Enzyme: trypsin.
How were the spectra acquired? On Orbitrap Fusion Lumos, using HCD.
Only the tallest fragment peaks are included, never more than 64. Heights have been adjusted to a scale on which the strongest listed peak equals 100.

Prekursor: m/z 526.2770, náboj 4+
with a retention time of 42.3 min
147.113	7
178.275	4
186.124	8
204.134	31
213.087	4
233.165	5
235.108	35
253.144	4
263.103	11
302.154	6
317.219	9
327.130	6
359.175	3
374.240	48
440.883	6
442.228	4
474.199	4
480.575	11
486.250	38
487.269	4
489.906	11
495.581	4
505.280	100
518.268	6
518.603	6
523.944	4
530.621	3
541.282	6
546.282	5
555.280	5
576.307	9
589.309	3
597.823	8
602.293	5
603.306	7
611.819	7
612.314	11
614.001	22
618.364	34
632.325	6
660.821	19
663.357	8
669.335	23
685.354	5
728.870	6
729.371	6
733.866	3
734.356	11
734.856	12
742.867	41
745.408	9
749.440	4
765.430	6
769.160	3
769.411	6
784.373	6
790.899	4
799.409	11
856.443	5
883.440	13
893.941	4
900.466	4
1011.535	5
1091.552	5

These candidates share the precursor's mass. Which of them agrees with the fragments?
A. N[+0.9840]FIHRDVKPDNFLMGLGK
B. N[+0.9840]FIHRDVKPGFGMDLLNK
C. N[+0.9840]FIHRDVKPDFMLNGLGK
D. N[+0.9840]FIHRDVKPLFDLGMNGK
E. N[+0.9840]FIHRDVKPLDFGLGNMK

Option A, N[+0.9840]FIHRDVKPDNFLMGLGK.

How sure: 0.95
Ion assignments: 505.280 is y5 | 374.240 is y4 | 742.867 is b12++ | 235.108 is a2 | 618.364 is y6 | 204.134 is y2 | 614.001 is y16+++ | 660.821 is b11-NH3++ | 883.440 is b7 | 734.856 is b12-NH3++ M+1 | 612.314 is b10++ | 263.103 is b2 | 734.356 is b12-NH3++ | 799.409 is b13++ | 317.219 is y3 | 576.307 is y15+++ | 186.124 is y2-H2O | 147.113 is y1 | 603.306 is b10-H2O++ | 327.130 is int PDN | 765.430 is y7 | 302.154 is int LMG | 784.373 is b6 | 1011.535 is b8 | 546.282 is y10++ | 1091.552 is y10 | 495.581 is b12+++ | 790.899 is b13-NH3++ | 213.087 is int PD | 442.228 is b7++ | 253.144 is y5++ | 474.199 is int PDNF | 359.175 is int MGLG | 733.866 is b12-H2O++ | 530.621 is y14+++